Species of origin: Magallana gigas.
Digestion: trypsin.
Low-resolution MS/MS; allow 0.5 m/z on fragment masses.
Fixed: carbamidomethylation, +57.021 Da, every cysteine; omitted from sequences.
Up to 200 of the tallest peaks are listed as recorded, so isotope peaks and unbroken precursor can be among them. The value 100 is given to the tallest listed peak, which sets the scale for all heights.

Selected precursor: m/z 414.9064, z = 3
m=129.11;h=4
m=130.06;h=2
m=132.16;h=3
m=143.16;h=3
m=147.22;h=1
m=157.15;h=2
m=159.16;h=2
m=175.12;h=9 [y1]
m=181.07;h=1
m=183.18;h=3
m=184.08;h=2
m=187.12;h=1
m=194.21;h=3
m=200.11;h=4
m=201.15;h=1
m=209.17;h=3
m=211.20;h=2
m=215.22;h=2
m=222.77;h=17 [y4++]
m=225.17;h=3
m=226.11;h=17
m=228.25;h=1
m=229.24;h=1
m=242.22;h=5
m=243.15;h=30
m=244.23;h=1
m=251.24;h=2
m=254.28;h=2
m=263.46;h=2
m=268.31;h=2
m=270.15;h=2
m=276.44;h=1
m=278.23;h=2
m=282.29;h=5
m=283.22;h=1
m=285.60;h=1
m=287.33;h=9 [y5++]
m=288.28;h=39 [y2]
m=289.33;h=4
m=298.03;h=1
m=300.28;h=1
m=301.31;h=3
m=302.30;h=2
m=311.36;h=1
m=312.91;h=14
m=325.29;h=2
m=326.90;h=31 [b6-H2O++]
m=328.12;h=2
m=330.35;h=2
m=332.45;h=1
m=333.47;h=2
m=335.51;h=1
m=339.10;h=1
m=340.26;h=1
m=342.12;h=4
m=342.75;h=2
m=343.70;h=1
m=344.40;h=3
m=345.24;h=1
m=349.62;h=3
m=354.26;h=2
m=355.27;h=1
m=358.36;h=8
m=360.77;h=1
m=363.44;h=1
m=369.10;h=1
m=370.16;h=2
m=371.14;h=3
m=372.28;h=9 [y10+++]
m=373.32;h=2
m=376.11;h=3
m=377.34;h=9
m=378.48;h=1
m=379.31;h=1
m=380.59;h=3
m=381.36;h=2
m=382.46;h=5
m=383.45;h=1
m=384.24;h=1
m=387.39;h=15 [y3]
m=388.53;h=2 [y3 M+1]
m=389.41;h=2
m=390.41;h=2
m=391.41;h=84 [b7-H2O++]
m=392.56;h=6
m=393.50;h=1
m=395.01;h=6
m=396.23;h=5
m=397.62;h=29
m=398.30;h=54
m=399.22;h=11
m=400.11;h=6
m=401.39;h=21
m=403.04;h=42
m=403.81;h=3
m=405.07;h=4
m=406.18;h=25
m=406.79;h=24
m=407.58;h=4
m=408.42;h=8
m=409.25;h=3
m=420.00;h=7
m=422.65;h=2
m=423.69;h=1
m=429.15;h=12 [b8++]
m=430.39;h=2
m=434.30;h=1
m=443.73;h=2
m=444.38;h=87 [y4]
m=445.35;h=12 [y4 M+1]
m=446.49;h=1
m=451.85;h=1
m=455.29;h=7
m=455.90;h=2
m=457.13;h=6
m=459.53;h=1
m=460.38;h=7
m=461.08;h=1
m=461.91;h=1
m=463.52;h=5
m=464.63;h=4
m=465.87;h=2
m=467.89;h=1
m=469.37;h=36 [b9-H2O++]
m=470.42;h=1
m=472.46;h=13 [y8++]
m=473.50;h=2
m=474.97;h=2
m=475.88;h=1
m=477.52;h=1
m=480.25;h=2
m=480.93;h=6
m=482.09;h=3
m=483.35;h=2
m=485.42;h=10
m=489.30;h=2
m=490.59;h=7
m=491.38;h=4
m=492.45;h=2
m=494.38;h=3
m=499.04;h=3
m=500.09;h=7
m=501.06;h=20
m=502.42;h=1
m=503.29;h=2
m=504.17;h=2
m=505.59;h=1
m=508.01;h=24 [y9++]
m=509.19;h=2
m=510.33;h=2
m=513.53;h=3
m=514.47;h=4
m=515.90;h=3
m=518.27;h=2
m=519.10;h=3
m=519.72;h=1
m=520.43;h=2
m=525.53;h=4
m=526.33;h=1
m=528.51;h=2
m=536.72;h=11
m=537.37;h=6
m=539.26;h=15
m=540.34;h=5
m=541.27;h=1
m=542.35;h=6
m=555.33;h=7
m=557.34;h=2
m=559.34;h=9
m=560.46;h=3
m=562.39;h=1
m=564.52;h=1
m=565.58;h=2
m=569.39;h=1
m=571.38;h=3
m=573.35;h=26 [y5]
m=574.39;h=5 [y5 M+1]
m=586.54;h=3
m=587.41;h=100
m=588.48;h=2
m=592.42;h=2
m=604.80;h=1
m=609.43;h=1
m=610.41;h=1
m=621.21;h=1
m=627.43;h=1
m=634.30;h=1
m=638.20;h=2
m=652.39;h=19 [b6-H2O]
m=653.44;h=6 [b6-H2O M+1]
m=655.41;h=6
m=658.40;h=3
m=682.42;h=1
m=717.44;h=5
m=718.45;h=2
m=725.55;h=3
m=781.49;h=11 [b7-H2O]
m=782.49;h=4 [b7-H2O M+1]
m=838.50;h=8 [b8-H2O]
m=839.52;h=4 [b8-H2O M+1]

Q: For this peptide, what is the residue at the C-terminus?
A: That is arginine (R).

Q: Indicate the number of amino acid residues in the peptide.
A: A total of 11 residues.

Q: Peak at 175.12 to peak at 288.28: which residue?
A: gap=113.16; residue=leucine or isoleucine (L/I); residue mass=113.08

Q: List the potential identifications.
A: EVAKELEGVIR
Conf.: 0.99